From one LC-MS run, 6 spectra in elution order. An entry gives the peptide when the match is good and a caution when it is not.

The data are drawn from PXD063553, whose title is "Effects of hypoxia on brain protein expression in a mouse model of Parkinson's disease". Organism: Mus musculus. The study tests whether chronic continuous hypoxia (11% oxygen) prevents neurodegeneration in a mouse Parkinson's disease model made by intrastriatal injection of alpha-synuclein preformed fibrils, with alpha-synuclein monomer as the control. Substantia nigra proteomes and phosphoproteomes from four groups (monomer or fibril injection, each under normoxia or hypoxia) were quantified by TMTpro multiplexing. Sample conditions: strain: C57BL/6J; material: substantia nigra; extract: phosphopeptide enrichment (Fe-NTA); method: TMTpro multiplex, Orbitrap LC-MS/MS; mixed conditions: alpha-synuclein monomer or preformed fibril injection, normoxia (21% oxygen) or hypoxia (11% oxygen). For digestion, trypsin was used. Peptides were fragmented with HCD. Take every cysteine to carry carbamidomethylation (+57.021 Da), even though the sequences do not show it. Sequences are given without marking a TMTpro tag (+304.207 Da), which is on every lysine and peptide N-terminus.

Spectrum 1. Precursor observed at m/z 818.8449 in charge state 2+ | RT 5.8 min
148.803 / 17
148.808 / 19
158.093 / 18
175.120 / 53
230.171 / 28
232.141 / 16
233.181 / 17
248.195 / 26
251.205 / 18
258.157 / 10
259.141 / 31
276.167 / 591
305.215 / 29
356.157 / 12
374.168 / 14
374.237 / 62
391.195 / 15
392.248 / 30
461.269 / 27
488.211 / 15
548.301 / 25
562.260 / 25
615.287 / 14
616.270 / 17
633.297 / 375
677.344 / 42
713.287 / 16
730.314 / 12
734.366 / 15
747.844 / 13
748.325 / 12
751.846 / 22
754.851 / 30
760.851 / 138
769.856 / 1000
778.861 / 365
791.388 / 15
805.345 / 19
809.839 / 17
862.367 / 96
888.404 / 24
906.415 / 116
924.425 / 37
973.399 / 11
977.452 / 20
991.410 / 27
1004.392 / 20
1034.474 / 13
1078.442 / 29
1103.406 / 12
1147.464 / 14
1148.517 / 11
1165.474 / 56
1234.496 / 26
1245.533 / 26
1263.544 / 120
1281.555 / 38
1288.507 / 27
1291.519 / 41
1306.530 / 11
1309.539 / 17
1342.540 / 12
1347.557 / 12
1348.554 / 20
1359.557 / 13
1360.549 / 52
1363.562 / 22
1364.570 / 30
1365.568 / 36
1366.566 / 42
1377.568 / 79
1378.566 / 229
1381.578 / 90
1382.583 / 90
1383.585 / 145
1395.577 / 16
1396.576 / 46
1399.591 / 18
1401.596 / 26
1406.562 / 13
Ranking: {"S(+79.97)SSEGGDAGNDTR": 0.75, "SS(+79.97)SEGGDAGNDTR": 0.20}
Protein: Hepatoma-derived growth factor-related protein 3 (Hdgfl3, Q9JMG7) | Residues: 177-189
Assigned peaks (first sequence): 158.093 y1-NH3 | 175.120 y1 | 258.157 y2-H2O | 259.141 y2-NH3 | 276.167 y2 | 305.215 whole tag | 374.168 y3-NH3 | 391.195 y3 | 461.269 b2-H3PO4 | 488.211 y4-NH3 | 548.301 b3-H3PO4 | 562.260 y5 | 615.287 y6-H2O | 616.270 y6-NH3 | 633.297 y6 | 677.344 b4-H3PO4 | 730.314 y7-H2O | 734.366 b5-H3PO4 | 748.325 y7 | 769.856 precursor-H3PO4(2+) | 791.388 b6-H3PO4 | 805.345 y8 | 809.839 precursor-H2O(2+) | 862.367 y9 | 906.415 b7-H3PO4 | 973.399 y10-H2O | 977.452 b8-H3PO4 | 991.410 y10 | 1004.392 b7 | 1034.474 b9-H3PO4 | 1078.442 y11 | 1147.464 y12-H2O | 1148.517 b10-H3PO4 | 1165.474 y12 | 1263.544 b11-H3PO4

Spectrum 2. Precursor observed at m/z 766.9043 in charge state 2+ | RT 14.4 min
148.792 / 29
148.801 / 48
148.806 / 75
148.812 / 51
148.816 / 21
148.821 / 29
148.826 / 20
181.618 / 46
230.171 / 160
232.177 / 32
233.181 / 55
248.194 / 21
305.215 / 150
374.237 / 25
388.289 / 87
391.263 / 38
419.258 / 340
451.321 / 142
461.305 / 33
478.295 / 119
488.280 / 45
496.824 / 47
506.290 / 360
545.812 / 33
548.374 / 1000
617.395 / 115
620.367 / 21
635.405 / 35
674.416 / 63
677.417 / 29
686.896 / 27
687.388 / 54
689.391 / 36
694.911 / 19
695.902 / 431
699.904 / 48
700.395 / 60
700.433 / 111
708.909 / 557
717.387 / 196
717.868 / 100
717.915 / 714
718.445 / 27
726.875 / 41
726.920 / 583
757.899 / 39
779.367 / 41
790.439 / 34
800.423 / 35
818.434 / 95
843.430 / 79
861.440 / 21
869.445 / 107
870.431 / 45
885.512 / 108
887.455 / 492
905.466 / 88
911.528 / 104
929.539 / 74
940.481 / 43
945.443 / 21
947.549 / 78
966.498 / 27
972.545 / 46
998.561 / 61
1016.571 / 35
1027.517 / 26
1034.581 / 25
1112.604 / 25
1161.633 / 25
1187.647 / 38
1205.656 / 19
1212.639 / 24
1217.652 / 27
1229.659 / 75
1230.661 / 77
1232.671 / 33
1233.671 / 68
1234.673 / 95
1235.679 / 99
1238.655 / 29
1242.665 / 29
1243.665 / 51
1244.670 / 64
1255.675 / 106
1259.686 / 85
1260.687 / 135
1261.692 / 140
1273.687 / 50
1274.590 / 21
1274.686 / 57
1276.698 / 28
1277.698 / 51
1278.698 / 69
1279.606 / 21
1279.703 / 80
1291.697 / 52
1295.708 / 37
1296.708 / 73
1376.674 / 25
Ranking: {"NSPNTS(+79.97)PK": 0.98}
Modified residues: phosphorylation on S6 | Precursor error: +3.1 ppm | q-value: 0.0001 | Protein: Calcium-activated potassium channel subunit alpha-1 (Kcnma1, Q08460) | Residues: 723-730
Assigned peaks: 305.215 whole tag | 391.263 a1 | 419.258 b1 | 451.321 y1 | 478.295 a2 | 488.280 b2-H2O | 506.290 b2 | 548.374 y2 | 617.395 y3-H3PO4 | 689.391 a4 | 717.387 b4 | 717.915 precursor-H3PO4(2+) | 718.445 y4-H3PO4 | 757.899 precursor-H2O(2+) | 790.439 a5 | 800.423 b5-H2O | 818.434 b5 | 887.455 b6-H3PO4 | 929.539 y6-H3PO4 | 1016.571 y7-H3PO4 | 1027.517 y6

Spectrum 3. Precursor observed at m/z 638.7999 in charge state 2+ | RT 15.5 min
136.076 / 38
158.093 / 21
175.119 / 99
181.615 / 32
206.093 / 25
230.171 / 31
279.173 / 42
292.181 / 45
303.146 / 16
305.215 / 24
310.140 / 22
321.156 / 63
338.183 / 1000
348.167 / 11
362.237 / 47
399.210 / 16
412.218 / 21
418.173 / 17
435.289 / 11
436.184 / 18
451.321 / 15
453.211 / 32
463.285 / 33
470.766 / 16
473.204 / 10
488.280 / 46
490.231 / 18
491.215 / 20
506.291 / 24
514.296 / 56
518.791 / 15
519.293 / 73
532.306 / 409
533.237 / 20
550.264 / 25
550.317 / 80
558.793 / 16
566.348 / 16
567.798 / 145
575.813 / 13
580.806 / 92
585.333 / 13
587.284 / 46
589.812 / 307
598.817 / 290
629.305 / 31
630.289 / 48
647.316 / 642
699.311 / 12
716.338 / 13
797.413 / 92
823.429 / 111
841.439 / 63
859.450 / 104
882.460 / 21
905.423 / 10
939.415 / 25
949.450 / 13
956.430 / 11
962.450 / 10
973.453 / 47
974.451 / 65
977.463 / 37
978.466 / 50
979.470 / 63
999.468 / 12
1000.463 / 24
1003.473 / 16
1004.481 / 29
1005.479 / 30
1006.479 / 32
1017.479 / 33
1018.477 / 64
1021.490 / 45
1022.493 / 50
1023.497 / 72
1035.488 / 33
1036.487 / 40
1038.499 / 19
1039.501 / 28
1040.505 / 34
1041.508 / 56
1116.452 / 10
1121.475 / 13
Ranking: {"GTS(+79.97)PPDYR": 0.99}
Modified residues: phosphorylation on S3 | Precursor error: +2.4 ppm | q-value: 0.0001 | Protein: TBC1 domain family member 9B (Tbc1d9b, Q5SVR0) | Residues: 995-1002
Assigned peaks: 136.076 Y immonium | 158.093 y1-NH3 | 175.119 y1 | 305.215 whole tag | 310.140 int PPD | 321.156 y2-NH3 | 338.183 y2 | 362.237 b1 | 435.289 a2 | 436.184 y3-NH3 | 453.211 y3 | 463.285 b2 | 473.204 int PPDY | 532.306 b3-H3PO4 | 533.237 y4-NH3 | 550.264 y4 | 589.812 precursor-H3PO4(2+) | 629.305 y5-H2O | 630.289 b3 | 647.316 y5 | 716.338 y6-H3PO4 | 841.439 b6-H3PO4 | 939.415 b6

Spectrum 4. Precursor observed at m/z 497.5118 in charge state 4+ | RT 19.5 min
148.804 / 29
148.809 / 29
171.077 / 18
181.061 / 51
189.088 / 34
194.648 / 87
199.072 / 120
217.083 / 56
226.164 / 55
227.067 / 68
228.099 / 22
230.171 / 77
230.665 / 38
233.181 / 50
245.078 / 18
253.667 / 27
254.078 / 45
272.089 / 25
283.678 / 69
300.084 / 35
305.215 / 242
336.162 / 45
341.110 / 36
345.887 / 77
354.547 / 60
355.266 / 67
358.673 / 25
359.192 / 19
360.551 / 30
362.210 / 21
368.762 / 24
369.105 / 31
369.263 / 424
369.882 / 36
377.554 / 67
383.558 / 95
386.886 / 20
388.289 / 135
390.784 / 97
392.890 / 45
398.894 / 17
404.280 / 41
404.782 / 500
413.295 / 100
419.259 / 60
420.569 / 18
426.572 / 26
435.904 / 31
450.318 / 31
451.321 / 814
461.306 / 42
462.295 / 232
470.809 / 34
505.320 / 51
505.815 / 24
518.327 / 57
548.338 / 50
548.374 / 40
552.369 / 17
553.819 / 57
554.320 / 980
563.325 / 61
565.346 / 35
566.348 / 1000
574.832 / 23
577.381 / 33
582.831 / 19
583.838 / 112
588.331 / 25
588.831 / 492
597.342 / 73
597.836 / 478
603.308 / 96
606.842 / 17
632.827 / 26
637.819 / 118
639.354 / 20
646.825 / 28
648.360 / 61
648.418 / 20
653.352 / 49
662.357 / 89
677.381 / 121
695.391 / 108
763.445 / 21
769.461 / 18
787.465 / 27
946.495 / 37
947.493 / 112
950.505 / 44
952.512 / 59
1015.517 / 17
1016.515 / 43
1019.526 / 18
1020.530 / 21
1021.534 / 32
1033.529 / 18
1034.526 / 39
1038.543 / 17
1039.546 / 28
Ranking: {"KADS(+79.97)DSEDK": 0.85, "KADSDS(+79.97)EDK": 0.15}
Modified residues: phosphorylation on S4 | Precursor error: +2.6 ppm | Protein: Chromobox protein homolog 1 (Cbx1, P83917) | Residues: 86-94
Assigned peaks (first sequence): 189.088 int SE-CO | 199.072 int SE-H2O | 217.083 int SE | 226.164 y1(2+) | 227.067 int ED-H2O | 245.078 int ED | 283.678 y2(2+) | 305.215 whole tag | 369.263 b1(2+) | 404.782 b2(2+) | 451.321 y1 | 462.295 b3(2+) | 548.338 y2-H2O | 554.320 b5-H3PO4(2+) | 566.348 y2 | 597.836 b6-H3PO4(2+) | 603.308 b5(2+) | 637.819 b6-H2O(2+) | 646.825 b6(2+) | 662.357 b7-H3PO4(2+) | 677.381 y3-H2O | 695.391 y3

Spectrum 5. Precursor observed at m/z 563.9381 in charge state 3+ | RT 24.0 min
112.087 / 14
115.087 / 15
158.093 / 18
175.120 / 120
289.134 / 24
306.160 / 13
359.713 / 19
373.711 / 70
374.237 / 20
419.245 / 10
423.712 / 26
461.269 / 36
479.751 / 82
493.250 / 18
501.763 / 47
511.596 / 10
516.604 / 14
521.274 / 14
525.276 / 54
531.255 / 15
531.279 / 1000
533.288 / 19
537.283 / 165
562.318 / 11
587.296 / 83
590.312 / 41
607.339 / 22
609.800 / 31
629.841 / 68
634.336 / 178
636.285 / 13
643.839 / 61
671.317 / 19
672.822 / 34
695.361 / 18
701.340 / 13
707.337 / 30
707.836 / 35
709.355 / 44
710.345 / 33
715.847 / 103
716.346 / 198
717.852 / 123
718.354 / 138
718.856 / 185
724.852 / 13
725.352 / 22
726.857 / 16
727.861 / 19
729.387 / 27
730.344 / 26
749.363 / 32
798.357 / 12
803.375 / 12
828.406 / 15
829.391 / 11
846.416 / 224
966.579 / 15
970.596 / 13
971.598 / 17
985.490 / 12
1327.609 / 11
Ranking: {"S(+79.97)SERPDTNLMR": 0.95}
Modified residues: phosphorylation on S1 | Precursor error: +2.8 ppm | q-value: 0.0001 | Protein: Regulating synaptic membrane exocytosis 2 (Rims2, D9HP81) | Residues: 1097-1107
Assigned peaks: 112.087 R-NH3 immonium | 158.093 y1-NH3 | 175.120 y1 | 289.134 y2-NH3 | 306.160 y2 | 373.711 b4-H3PO4(2+) | 419.245 y3 | 423.712 y7(2+) | 461.269 b2-H3PO4 | 479.751 b6-H3PO4(2+) | 493.250 y8-NH3(2+) | 501.763 y8(2+) | 531.255 a2 | 531.279 precursor-H3PO4(3+) | 533.288 y4 | 587.296 b8-H3PO4(2+) | 590.312 b3-H3PO4 | 609.800 y10(2+) | 634.336 y5 | 636.285 b8(2+) | 643.839 b9-H3PO4(2+) | 709.355 b10-H3PO4(2+) | 749.363 y6 | 828.406 y7-H2O | 829.391 y7-NH3 | 846.416 y7 | 985.490 y8-NH3

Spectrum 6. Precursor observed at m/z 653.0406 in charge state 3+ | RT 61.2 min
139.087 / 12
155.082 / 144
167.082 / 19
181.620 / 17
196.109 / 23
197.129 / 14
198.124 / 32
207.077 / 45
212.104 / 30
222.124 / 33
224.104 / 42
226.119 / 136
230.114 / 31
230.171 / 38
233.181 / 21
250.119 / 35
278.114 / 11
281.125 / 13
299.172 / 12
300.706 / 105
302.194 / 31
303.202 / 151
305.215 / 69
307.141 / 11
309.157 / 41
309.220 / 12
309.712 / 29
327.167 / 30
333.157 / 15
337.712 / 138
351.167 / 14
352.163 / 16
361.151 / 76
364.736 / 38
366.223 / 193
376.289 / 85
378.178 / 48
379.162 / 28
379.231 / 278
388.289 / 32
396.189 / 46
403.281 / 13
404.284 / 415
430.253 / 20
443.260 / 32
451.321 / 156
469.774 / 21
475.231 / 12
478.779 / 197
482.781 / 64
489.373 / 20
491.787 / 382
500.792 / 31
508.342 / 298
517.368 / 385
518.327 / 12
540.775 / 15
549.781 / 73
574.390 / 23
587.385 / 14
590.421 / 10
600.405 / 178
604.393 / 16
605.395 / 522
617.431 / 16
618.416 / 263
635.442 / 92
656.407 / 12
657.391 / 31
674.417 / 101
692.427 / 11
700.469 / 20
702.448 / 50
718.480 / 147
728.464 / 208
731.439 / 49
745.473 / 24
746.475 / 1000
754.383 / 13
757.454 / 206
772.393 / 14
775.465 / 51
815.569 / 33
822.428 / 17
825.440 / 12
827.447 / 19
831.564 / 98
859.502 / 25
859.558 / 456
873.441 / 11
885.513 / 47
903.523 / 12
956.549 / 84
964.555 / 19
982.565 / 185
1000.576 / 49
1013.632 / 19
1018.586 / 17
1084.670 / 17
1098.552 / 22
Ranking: {"VITQIPGATS(+79.97)PGK": 0.99}
Modified residues: phosphorylation on S10 | Precursor error: +2.9 ppm | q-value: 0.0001 | Protein: G protein-regulated inducer of neurite outgrowth 1 (Gprin1, Q3UNH4) | Residues: 567-579
Assigned peaks: 155.082 int PG | 212.104 int TQ-H2O | 226.119 int PGA | 230.114 int TQ | 303.202 y3(2+) | 305.215 whole tag | 327.167 int PGAT | 337.712 y4-H3PO4(2+) | 376.289 a1 | 404.284 b1 | 451.321 y1 | 489.373 a2 | 500.792 y8-H3PO4(2+) | 508.342 y2 | 517.368 b2 | 540.775 y8-H2O(2+) | 549.781 y8(2+) | 587.385 y3-H2O | 590.421 a3 | 600.405 b3-H2O | 605.395 y3 | 618.416 b3 | 674.417 y4-H3PO4 | 718.480 a4 | 728.464 b4-H2O | 746.475 b4 | 754.383 y4-H2O | 772.393 y4 | 775.465 y5-H3PO4 | 831.564 a5 | 859.558 b5 | 873.441 y5 | 903.523 y7-H3PO4 | 1000.576 y8-H3PO4 | 1013.632 b7 | 1084.670 b8 | 1098.552 y8